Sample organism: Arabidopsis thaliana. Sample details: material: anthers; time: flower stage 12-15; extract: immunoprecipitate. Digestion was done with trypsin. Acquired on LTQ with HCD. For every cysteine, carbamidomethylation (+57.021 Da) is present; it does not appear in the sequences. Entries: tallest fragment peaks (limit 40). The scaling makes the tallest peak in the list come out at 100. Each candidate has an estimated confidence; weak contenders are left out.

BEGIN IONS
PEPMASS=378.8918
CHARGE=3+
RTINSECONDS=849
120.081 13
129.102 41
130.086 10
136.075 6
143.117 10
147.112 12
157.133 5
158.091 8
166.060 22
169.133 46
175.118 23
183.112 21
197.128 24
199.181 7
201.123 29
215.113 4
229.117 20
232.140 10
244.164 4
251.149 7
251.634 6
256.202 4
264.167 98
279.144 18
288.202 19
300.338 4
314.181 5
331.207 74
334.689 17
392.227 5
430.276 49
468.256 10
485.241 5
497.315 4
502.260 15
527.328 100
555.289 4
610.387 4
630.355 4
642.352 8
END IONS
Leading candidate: (+27.99)-HLILKPNGSK (confidence 40%)
Neutral mass: 1133.654 Da
What each peak is:
y1-H2O	129.102
y1-NH3	130.086
y1	147.112
b1	166.060
a2	251.149
y5++	251.634
b2	279.144
b3	392.227
y5	502.260
y6	630.355